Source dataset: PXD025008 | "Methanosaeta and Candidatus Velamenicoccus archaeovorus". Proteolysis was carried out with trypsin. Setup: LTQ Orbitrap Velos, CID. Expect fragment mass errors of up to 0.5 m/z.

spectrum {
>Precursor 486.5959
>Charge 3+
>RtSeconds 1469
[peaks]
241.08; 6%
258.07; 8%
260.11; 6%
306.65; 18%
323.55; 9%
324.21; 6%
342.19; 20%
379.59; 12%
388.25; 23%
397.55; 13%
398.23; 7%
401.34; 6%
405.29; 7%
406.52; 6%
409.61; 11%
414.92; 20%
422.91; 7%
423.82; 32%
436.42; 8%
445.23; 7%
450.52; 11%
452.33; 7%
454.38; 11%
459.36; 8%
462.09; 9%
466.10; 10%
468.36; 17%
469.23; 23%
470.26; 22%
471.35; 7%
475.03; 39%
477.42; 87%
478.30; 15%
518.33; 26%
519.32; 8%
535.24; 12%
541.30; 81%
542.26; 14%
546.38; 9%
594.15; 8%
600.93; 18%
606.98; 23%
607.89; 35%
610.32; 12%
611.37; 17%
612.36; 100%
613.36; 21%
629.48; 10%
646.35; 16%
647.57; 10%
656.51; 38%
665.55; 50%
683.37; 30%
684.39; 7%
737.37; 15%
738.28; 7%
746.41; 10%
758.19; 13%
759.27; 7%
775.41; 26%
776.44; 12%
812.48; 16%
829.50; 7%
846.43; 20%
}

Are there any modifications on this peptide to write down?
No modification to report.

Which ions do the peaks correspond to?
541.30 = y5, 612.36 = y6, 306.65 = y6++, 683.37 = y7, 342.19 = y7++, 812.48 = y8, 600.93 = y11++, 665.55 = y12++, 258.07 = b2, 405.29 = b3, 518.33 = b4, 646.35 = b5, 775.41 = b6, 846.43 = b7, 423.82 = b7++, 459.36 = b8++, 606.98 = b11++, 656.51 = b12++, 241.08 = b2-NH3, 829.50 = b7-NH3, 414.92 = b7-H2O++, 388.25 = b6++ or b3-NH3, 519.32 = b4 M+1, 542.26 = y5 M+1, 613.36 = y6 M+1, 684.39 = y7 M+1, 776.44 = b6 M+1

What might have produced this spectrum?
KEFLQEAAGTHVK (0.99)

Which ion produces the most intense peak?
The ion at m/z 612.36 is y6, corresponding to the last 6 residues (AGTHVK), charge 1+.